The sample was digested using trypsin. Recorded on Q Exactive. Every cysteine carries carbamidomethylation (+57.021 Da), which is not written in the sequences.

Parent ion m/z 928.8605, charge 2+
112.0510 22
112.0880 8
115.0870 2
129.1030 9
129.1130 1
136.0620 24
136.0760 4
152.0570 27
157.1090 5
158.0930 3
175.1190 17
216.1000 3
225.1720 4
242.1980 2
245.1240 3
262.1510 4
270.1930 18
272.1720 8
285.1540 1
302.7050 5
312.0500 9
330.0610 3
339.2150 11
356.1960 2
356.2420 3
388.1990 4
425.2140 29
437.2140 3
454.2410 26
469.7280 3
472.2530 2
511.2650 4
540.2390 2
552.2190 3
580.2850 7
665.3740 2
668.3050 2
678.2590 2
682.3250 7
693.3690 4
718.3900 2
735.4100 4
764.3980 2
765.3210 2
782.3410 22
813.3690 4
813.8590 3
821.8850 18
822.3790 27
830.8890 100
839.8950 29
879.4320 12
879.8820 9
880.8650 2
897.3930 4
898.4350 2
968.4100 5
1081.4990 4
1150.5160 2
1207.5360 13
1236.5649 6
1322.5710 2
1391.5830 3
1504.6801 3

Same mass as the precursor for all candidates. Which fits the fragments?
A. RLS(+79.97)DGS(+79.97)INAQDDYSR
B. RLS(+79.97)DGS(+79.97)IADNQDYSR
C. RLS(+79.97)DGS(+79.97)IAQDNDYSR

B fits best.

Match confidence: 0.99
Annotated peaks: 112.0880 = immonium R-NH3; 129.1130 = a1; 136.0760 = immonium Y; 157.1090 = y1-H2O; 158.0930 = y1-NH3; 175.1190 = y1; 242.1980 = a2; 245.1240 = y2-NH3; 262.1510 = y2; 270.1930 = b2; 339.2150 = b3-H3PO4; 425.2140 = y3; 454.2410 = b4-H3PO4; 511.2650 = b5-H3PO4; 540.2390 = y4; 552.2190 = b4; 668.3050 = y5; 678.2590 = b6-H3PO4; 765.3210 = y6-NH3; 782.3410 = y6; 879.8820 = parent-H3PO4++; 968.4100 = y8; 1081.4990 = y9; 1150.5160 = y10-H3PO4; 1207.5360 = y11-H3PO4; 1322.5710 = y12-H3PO4